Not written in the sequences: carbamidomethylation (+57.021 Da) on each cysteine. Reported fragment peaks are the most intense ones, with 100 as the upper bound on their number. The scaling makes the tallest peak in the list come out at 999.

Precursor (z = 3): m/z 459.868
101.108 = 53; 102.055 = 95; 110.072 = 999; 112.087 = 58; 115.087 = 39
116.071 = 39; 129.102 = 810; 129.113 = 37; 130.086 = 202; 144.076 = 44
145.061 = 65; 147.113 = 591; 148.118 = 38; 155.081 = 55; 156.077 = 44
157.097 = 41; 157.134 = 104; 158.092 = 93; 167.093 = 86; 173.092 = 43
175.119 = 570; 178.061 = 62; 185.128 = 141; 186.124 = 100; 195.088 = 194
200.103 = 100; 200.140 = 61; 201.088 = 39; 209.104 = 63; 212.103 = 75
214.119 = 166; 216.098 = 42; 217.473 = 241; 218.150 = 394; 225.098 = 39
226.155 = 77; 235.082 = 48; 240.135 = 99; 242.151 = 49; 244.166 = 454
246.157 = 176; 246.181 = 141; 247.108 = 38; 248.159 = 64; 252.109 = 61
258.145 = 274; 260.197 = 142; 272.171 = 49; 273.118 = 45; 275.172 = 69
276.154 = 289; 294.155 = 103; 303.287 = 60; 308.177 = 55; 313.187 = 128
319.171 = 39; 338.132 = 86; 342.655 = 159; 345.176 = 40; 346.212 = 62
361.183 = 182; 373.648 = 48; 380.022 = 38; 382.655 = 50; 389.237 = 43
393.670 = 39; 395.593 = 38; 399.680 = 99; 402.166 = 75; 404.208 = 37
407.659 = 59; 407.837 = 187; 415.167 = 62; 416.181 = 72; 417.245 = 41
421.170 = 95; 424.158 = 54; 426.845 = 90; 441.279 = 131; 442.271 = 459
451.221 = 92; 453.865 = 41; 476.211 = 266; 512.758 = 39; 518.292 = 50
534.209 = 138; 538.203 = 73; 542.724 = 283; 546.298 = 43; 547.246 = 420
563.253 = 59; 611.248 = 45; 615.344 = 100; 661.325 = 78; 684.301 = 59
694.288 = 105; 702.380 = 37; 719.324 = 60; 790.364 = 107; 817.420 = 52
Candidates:
1) VGHGNDNHADADR [confident]
Mods: none
Molecular formula: C53H80N22O22
Theoretical neutral mass: 1376.5818 Da
Bonds covered: 9 of 12
Organism: Homo sapiens
Observed mass: 1376.582 Da
Assigned peaks: imm. H 110.072, a2 129.102, y1 175.119, y5 547.246, y10^2 542.724, y4 476.211, y11^3 407.837, y3 361.183, y6^2 342.655, y10-NH3^2 534.209, b7 694.288, b3 294.155, y7^2 399.680, y1-NH3 158.092, y12^3 426.845, b8^2 416.181, internal GHG 252.109, b8-NH3^2 407.659, y6 684.301, imm. R-NH3 112.087, internal HGND 424.158, y2-NH3 273.118, y11^2 611.248, b2 157.097, prec-H2O^3 453.865, imm. R 129.113
Likely co-fragmented peptide: KSHHANSPTAGAAK [z=3] - y1 147.113, y2 218.150, y5 417.245, y6 518.292, y7 615.344, y8 702.380

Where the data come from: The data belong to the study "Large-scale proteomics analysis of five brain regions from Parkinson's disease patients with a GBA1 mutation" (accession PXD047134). Sampled organism(s): Homo sapiens. Conditions of this sample: material: brain tissue; clinical group: idiopathic Parkinson's disease. The digesting enzyme was trypsin. Instrument and fragmentation method: Q Exactive HF, HCD.